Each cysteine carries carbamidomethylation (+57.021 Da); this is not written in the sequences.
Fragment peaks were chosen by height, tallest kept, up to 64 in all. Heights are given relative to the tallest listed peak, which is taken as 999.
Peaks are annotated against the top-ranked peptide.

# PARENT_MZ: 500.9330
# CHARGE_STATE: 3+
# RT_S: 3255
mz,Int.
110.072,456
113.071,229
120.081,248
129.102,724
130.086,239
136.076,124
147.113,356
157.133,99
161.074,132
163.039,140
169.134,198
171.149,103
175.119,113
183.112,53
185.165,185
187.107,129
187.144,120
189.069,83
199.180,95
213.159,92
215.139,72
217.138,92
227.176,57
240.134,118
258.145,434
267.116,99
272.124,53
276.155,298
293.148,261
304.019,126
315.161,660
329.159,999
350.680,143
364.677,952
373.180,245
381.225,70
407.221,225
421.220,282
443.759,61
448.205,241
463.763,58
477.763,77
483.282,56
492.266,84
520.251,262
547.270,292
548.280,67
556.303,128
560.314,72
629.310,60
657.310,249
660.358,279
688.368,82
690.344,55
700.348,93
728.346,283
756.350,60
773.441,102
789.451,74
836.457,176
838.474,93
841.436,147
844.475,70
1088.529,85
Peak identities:
- y1 +K, 147.113
- y2 +E, 276.155
- y4 +GD, 448.205
- y5 +V, 547.270
- y6 +I, 660.358
- y7 +I, 773.441
- y8 +A, 844.475
- b3 +TRD, 373.180
- b4 +F, 520.251
- b5 +H, 657.310
- b5²⁺, 329.159
- b6 +A, 728.346
- b6²⁺, 364.677
- b7 +I, 841.436
- b7²⁺, 421.220
- b8²⁺ +I, 477.763
- y1-H2O, 129.102
- y1-NH3, 130.086
- y2-H2O, 258.145
- a5, 629.310
- a6, 700.348
- internal IV-CO, 185.165
- internal II-CO, 199.180
- internal IV, 213.159
- internal II, 227.176
- internal VGD, 272.124
- Imm-H, 110.072
- Imm-F, 120.081
Best match: TRDFHAIIVGDEK
Conf.: 99%
Not ruled out: none close
Modified residues: none
Calculated monoisotopic mass: 1499.7732 Da
Precursor mass error: +2.6 ppm
Intensity explained: 63%
Cleavages seen: 9 of 12
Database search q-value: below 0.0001
Neutral mass: 1499.777 Da
Order not fixed by the main ion series: T1-D3, G10-D11

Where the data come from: The material is from Helicobacter cinaedi CCUG 18818 = ATCC BAA-847. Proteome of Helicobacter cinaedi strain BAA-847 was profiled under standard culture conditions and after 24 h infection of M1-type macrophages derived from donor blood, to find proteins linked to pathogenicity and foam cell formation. Recorded for this sample: strain: ATCC BAA-847. The proteins underwent trypsin digestion. Mass spectrometer used: Q Exactive HF.